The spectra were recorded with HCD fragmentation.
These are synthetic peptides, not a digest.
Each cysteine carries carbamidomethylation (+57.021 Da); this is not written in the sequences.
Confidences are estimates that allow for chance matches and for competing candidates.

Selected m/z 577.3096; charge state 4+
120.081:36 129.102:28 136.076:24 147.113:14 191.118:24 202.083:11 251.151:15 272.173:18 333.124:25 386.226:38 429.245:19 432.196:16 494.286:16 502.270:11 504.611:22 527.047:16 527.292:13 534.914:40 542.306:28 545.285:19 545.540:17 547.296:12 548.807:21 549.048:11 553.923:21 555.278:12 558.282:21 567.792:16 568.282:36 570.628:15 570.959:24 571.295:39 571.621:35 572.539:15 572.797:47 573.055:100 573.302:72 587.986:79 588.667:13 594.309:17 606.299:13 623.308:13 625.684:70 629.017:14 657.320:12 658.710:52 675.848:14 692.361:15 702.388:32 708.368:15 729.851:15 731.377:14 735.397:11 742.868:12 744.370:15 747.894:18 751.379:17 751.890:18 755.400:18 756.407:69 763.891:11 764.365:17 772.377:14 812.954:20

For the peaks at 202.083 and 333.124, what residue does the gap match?
A residue mass of 131.040, that of methionine (M), matches the observed gap of 131.041.

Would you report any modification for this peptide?
No, nothing to report.

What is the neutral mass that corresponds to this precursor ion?
A neutral mass of 2305.209 Da follows from (m/z − 1.00728) × 4.

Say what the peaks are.
ion	m/z
y1	147.113
y9³⁺	386.226
y10³⁺	429.245
y12²⁺	756.407
y12³⁺	504.611
y13²⁺	812.954
y13³⁺	542.306
y14³⁺	587.986
y15³⁺	625.684
y16³⁺	658.710
y16⁴⁺	494.286
y17³⁺	702.388
y17⁴⁺	527.047
b2	202.083
b3	333.124
b4	432.196
b5	545.285
y1-H2O	129.102
y12-NH3²⁺	747.894
parent-NH3⁴⁺	573.055
int. IH	251.151
Imm-Y	136.076
parent-NH3⁴⁺ isotope	573.302

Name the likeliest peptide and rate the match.
  NSMVIHIPEEPRPSRPRYK 0.99